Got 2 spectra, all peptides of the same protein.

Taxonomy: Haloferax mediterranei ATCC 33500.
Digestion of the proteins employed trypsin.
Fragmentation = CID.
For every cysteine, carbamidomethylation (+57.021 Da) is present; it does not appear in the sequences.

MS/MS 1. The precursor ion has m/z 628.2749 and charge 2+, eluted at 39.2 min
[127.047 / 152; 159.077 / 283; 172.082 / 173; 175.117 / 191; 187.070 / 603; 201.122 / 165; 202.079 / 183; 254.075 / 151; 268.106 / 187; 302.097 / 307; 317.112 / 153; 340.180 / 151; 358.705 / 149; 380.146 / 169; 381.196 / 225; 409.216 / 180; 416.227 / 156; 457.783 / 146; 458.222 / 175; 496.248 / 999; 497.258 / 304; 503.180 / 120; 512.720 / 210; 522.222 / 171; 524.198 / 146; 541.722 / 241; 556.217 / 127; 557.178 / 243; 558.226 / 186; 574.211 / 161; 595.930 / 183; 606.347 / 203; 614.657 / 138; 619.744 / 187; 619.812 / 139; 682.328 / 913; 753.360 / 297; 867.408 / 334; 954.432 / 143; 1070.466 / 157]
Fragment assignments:
175.12	y1+
409.22	y3+
496.25	y4+
682.33	y5+
753.36	y6+
867.41	y7+
954.43	y8+
187.07	b2+
302.10	b3+
503.18	b5+
574.21	b6+
557.18	b6-NH3+
159.08	a2+
619.74	prec-NH3++
202.08	internal SN
Plausible peptides:
* DADSNAWSAYR: confident

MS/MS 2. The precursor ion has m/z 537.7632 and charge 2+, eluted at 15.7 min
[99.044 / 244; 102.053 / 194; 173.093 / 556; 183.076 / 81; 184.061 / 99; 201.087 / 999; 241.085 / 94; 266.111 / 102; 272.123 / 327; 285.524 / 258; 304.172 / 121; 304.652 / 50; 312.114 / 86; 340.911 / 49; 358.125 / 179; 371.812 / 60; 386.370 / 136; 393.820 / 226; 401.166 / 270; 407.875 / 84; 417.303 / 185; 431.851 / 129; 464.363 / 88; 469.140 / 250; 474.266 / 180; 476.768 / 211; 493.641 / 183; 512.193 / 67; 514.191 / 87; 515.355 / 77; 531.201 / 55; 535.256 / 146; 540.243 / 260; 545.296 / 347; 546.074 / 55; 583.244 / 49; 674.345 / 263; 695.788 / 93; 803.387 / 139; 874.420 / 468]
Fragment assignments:
474.27	y4+
674.35	y6+
803.39	y7+
874.42	y8+
201.09	b2+
272.12	b3+
401.17	b4+
183.08	b2-H2O+
512.19	b5-H2O+
173.09	a2+
Plausible peptides:
* AEAEEAAVER: fairly confident

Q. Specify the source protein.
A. Dihydroorotase (pyrC, I3R5S7).

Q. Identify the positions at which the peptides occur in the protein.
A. DADSNAWSAYR (193-203), AEAEEAAVER (205-214).

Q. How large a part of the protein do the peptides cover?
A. The peptides include 21 of the 429 residues of the protein (5%).